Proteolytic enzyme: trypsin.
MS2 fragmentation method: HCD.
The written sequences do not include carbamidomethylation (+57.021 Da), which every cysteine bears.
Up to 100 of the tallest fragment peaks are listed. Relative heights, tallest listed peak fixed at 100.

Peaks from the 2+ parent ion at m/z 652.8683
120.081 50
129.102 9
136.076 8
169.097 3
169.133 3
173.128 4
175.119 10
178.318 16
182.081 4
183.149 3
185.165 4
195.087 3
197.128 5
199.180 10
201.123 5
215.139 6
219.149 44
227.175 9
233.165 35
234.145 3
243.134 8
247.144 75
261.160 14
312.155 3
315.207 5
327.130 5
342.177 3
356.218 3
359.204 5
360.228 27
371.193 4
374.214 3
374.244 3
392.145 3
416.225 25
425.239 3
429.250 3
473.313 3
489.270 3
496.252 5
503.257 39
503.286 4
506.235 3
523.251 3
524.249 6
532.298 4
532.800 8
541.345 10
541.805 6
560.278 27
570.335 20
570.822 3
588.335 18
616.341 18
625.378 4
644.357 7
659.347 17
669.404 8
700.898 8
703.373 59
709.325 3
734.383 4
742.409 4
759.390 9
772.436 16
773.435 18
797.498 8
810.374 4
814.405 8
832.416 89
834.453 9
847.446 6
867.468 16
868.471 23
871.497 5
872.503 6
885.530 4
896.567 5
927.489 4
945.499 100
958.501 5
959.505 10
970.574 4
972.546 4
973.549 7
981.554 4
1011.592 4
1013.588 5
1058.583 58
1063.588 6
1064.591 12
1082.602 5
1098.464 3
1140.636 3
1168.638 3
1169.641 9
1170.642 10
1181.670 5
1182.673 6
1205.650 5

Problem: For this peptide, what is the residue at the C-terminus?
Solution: Arginine (R).

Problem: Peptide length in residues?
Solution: 12 amino acid residues.

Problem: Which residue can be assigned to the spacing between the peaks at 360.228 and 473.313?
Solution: gap=113.085; residue=leucine or isoleucine (L/I); residue mass=113.084

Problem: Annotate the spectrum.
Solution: 120.081 -> imm F | 173.128 -> SL-CO internal | 175.119 -> y1 | 199.180 -> IL-CO internal | 201.123 -> SL internal | 215.139 -> LE-CO internal | 219.149 -> a2 | 227.175 -> IL internal | 233.165 -> FI-CO internal | 243.134 -> LE internal | 247.144 -> b2 | 261.160 -> FI internal | 342.177 -> y3-NH3 | 356.218 -> ILE internal | 359.204 -> y3 | 360.228 -> b3 | 374.244 -> FIL internal | 416.225 -> y4 | 473.313 -> b4 | 503.257 -> y5 | 503.286 -> FILE internal | 616.341 -> y6 | 644.357 -> precursor-NH3(2+) | 703.373 -> y7 | 814.405 -> y8-H2O | 832.416 -> y8 | 871.497 -> b8-H2O | 927.489 -> y9-H2O | 945.499 -> y9 | 1058.583 -> y10 | 1205.650 -> y11

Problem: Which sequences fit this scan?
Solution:
1. VFILESLSGPSR [0.90]

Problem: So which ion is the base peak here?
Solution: The identity of the m/z 945.499 peak is y9: the last 9 residues (LESLSGPSR), charge 1+.

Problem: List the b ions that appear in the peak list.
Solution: b2, b3 and b4.

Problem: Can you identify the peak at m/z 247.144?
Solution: For m/z 247.144, the assignment is b2: the first 2 residues (VF), charge 1+.

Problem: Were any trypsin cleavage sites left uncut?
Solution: It has none.